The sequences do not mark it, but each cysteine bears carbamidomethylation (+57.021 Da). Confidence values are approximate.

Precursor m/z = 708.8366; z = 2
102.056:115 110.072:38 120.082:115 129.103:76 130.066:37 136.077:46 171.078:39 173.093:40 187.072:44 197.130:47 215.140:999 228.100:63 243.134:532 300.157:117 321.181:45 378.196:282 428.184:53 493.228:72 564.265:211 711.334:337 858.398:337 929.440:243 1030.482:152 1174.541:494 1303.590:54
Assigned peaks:
  321.181 y3 +SSK
  378.196 y4 +G
  493.228 y5 +D
  564.265 y6 +A
  711.334 y7 +F
  858.398 y8 +F
  929.440 y9 +A
  1030.482 y10 +T
  1174.541 y12 +GS
  1303.590 y13 +E
  243.134 b2 +LE
  300.157 b3 +G
  129.103 y1-H2O
  215.140 a2
  173.093 internal-TA
  187.072 internal-EG
  102.056 immonium E
  120.082 immonium F
Assignment: LEGSTAFFADGSSK
Estimated confidence: 99%
Calculated monoisotopic mass: 1415.6569 Da
Mass error: +1.3 ppm
Cleavages seen: 11 of 13
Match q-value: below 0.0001
Observed mass: 1415.659 Da
Residues the ladder does not order: S12-K14

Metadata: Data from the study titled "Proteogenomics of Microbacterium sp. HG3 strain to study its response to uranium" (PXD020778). Organism of origin: Microbacterium sp. Conditions of this sample: strain: HG3. Enzyme: trypsin. Mass spectrometer used: Q Exactive HF.